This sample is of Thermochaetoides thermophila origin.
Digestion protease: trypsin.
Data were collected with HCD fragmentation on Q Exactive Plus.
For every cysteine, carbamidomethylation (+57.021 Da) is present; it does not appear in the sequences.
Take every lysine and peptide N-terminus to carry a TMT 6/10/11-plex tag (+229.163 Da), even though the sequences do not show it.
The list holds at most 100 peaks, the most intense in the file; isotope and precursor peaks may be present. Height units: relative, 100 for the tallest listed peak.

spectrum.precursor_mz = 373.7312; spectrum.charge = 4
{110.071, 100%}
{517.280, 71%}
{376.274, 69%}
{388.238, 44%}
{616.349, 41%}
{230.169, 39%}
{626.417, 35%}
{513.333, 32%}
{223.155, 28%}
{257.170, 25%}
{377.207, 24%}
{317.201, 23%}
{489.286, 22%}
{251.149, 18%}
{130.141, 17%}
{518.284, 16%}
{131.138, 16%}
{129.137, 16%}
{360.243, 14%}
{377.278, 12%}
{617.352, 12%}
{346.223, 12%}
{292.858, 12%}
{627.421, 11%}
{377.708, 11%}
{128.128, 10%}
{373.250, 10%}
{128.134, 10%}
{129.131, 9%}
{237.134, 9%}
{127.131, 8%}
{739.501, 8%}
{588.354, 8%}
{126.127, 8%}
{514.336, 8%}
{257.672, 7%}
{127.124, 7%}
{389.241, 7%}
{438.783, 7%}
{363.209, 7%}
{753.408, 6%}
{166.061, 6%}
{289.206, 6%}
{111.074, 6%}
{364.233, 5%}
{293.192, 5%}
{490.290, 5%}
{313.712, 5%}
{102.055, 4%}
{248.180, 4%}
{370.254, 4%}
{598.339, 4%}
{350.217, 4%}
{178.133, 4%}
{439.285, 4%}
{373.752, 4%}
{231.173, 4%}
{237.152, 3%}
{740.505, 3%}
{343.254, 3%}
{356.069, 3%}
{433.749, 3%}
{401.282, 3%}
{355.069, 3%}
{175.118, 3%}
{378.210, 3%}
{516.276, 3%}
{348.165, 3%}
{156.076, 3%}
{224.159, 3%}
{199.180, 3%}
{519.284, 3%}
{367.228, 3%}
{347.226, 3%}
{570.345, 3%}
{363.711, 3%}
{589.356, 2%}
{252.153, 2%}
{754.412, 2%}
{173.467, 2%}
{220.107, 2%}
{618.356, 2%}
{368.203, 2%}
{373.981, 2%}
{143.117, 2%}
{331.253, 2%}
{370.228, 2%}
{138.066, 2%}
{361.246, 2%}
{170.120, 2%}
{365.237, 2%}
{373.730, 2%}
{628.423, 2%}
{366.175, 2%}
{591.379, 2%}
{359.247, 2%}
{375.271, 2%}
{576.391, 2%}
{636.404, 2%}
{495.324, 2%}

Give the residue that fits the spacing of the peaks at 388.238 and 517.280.
The gap equals 129.042 and corresponds to glutamate (E), which has a residue mass of 129.043.

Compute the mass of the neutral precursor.
1490.896 Da. Working: subtract the proton mass 1.00728 from the m/z, then multiply by 4.

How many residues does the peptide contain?
Residue count: 9.

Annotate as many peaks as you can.
- 376.274: y(1) +K
- 513.333: y(2) +H
- 257.170: y(2)++
- 626.417: y(3) +L
- 313.712: y(3)++
- 739.501: y(4) +I
- 370.254: y(4)++
- 438.783: y(5)++ +H
- 292.858: y(5)+++
- 588.354: y(8)++ +AEV
- 317.201: b(1) +S
- 388.238: b(2) +A
- 517.280: b(3) +E
- 616.349: b(4) +V
- 753.408: b(5) +H
- 377.207: b(5)++
- 433.749: b(6)++ +I
- 359.247: y(1)-NH3
- 495.324: y(2)-H2O
- 370.228: b(2)-H2O
- 598.339: b(4)-H2O
- 368.203: b(5)-H2O++
- 289.206: a(1)
- 360.243: a(2)
- 489.286: a(3)
- 373.730: prec++++
- 223.155: int. HI-CO
- 237.134: int. VH
- 251.149: int. HI
- 348.165: int. EVH-H2O
- 350.217: int. VHI
- 364.233: int. HIL
- 366.175: int. EVH
- 102.055: immonium E
- 110.071: immonium H
- 230.169: intact tag
- 126.127: reporter
- 127.124: reporter
- 127.131: reporter
- 128.128: reporter
- 128.134: reporter
- 129.131: reporter
- 129.137: reporter
- 130.141: reporter
- 131.138: reporter
- 111.074: immonium H isotope
- 224.159: int. HI-CO isotope
- 231.173: intact tag isotope
- 252.153: int. HI isotope
- 257.672: y(2)++ isotope
- 293.192: y(5)+++ isotope
- 361.246: a(2) isotope
- 365.237: int. HIL isotope
- 373.981: prec++++ isotope
- 377.278: y(1) isotope
- 377.708: b(5)++ isotope
- 378.210: b(5)++ 2nd isotope
- 389.241: b(2) isotope
- 439.285: y(5)++ isotope
- 490.290: a(3) isotope
- 514.336: y(2) isotope
- 518.284: b(3) isotope
- 519.284: b(3) 2nd isotope
- 617.352: b(4) isotope
- 618.356: b(4) 2nd isotope
- 627.421: y(3) isotope
- 628.423: y(3) 2nd isotope
- 740.505: y(4) isotope
- 754.412: b(5) isotope

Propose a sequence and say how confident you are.
1. SAEVHILHK 0.99

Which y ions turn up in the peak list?
y1, y2, y3, y4, y5 and y8.

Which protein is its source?
Riboflavin kinase (CTHT_0041380, G0SA87, Chaetomium thermophilum), residues 110 to 118.